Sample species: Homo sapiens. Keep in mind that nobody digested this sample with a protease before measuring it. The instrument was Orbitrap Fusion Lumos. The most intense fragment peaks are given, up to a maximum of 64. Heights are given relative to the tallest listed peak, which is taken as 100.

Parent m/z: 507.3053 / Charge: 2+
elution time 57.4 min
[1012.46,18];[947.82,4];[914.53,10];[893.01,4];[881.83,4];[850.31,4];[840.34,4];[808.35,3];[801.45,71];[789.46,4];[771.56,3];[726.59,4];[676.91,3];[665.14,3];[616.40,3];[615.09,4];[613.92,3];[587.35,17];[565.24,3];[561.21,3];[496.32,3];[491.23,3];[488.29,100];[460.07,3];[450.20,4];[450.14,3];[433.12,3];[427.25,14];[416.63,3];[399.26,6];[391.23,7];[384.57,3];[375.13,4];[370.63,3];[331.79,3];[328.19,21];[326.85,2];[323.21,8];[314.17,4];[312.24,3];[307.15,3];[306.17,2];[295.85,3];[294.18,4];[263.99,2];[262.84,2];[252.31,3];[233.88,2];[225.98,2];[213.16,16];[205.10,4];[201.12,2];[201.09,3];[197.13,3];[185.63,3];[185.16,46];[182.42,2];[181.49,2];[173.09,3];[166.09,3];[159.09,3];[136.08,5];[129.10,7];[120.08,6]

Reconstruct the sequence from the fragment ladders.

Since the precursor at m/z 507.3053 has charge 2+, its neutral mass is 1012.596 Da.

With water plus a proton (19.018) as the starting point, the y ladder from the C-terminus reads:
y1 166.09: +147.07 = F
y2 294.18: +128.09 = K
y3 391.23: +97.05 = P
y4 488.29: +97.06 = P
y5 587.35: +99.06 = V
y7 801.45: +214.10 = possibly D + V
y8 914.53: +113.08 = L/I
Step from the last y ion to MH+: 99.07 = V

b ladder from the N-terminus, baseline proton = 1.007:
b2 213.16: +212.15 = possibly L/I + V
b3 328.19: +115.03 = D
b4 427.25: +99.06 = V

The matched sequence, VIDVVPPKF, has a theoretical mass of 1012.596 Da. Telling L from I takes more than these masses.

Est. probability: 99%
Fragment annotation: y1 +F at 166.09, y2 +K at 294.18, y3 +P at 391.23, y4 +P at 488.29, y5 +V at 587.35, y7 +DV at 801.45, y8 +I at 914.53, b2 +VI at 213.16, b3 +D at 328.19, b4 +V at 427.25, a2 at 185.16, a4 at 399.26, internal VP at 197.13, internal DVV at 314.17, internal PPK at 323.21, imm(F) at 120.08